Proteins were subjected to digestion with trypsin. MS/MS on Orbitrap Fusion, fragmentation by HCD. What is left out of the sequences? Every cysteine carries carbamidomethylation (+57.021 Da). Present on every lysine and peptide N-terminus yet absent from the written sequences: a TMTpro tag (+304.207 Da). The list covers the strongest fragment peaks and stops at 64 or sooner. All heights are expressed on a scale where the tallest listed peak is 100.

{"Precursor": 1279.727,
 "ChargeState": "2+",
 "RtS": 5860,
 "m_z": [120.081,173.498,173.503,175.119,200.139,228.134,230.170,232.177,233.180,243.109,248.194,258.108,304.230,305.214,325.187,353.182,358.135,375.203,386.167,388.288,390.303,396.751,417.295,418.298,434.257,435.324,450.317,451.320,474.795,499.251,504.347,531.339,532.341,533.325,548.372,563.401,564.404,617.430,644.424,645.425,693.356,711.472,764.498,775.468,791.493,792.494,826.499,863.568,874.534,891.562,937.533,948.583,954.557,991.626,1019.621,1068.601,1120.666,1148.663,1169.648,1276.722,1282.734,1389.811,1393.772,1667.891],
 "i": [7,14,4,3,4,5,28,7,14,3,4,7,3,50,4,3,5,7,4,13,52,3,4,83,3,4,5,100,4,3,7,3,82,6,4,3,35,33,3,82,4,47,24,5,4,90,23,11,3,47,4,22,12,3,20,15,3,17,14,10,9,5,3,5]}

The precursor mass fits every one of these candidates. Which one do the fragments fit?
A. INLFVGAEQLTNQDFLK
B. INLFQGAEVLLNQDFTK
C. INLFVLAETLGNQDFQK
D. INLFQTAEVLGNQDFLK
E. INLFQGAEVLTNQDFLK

A fits best.

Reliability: high
Peak labels:
m/z 120.081: Imm-F
m/z 200.139: int. NL-CO
m/z 228.134: int. NL
m/z 243.109: int. NQ
m/z 258.108: int. EQ
m/z 305.214: cleaved tag
m/z 358.135: int. NQD
m/z 375.203: int. NLF
m/z 386.167: int. GAEQ
m/z 390.303: a1+
m/z 418.298: b1+
m/z 451.320: y1+
m/z 504.347: a2+
m/z 532.341: b2+
m/z 564.404: y2+
m/z 617.430: a3+
m/z 645.425: b3+
m/z 711.472: y3+
m/z 764.498: a4+
m/z 775.468: b4-NH3+
m/z 792.494: b4+
m/z 826.499: y4+
m/z 863.568: a5+
m/z 874.534: b5-NH3+
m/z 891.562: b5+
m/z 937.533: y5-NH3+
m/z 948.583: b6+
m/z 954.557: y5+
m/z 991.626: a7+
m/z 1019.621: b7+
m/z 1068.601: y6+
m/z 1120.666: a8+
m/z 1148.663: b8+
m/z 1169.648: y7+
m/z 1276.722: b9+
m/z 1282.734: y8+
m/z 1389.811: b10+
m/z 1393.772: y9-NH3+
m/z 1667.891: y12+